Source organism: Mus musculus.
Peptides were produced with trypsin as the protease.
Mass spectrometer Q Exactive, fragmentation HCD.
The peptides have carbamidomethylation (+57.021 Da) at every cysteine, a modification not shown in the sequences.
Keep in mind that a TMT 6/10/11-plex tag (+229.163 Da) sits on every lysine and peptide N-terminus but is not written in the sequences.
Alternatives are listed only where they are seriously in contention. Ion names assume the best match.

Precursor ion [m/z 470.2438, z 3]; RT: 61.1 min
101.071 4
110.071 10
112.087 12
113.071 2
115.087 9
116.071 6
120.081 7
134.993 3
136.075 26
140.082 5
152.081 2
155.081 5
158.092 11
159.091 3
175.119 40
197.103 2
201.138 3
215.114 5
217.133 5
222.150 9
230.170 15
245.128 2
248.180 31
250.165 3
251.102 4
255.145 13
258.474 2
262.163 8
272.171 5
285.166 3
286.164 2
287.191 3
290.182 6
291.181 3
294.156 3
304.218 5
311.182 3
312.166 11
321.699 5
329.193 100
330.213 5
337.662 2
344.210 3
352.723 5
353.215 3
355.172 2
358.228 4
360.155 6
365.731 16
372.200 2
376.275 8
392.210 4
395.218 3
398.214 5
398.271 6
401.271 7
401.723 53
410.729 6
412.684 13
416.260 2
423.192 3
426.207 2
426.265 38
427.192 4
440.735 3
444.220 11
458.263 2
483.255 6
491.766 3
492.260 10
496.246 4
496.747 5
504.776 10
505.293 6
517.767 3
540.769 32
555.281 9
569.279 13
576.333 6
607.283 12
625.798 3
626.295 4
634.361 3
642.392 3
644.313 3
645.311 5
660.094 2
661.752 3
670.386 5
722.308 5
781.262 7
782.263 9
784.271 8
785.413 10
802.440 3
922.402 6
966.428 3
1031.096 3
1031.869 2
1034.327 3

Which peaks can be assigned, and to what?
112.087 [immonium R-NH3] | 120.081 [immonium F] | 136.075 [immonium Y] | 155.081 [internal-GP] | 158.092 [y(1)-NH3] | 175.119 [y(1)] | 217.133 [internal-PF-CO] | 222.150 [b(2)++] | 230.170 [cleaved tag] | 245.128 [internal-PF] | 255.145 [y(2)-NH3] | 262.163 [b(3)-NH3++] | 272.171 [y(2)] | 287.191 [b(1)] | 311.182 [y(3)-H2O] | 312.166 [y(3)-NH3] | 329.193 [y(3)] | 344.210 [b(4)++] | 360.155 [internal-PFD] | 401.723 [b(5)++] | 426.207 [y(4)-H2O] | 426.265 [b(2)-NH3] | 427.192 [y(4)-NH3] | 444.220 [y(4)] | 483.255 [b(6)++] | 540.769 [b(7)++] | 569.279 [b(8)++] | 607.283 [y(5)] | 670.386 [b(4)-NH3] | 722.308 [y(6)] | 785.413 [b(5)-NH3] | 802.440 [b(5)] | 966.428 [y(8)]

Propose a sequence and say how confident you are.
GRPFDYN(+0.98)GPR
Match confidence: very strong

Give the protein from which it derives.
Protein disulfide-isomerase A4 (Pdia4, P08003), residues 254 to 263.

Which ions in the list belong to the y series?
y1, y2, y3, y4, y5, y6 and y8.

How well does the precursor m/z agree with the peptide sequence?
The calculated value is m/z 470.2439, and the resulting error is -0.2 ppm.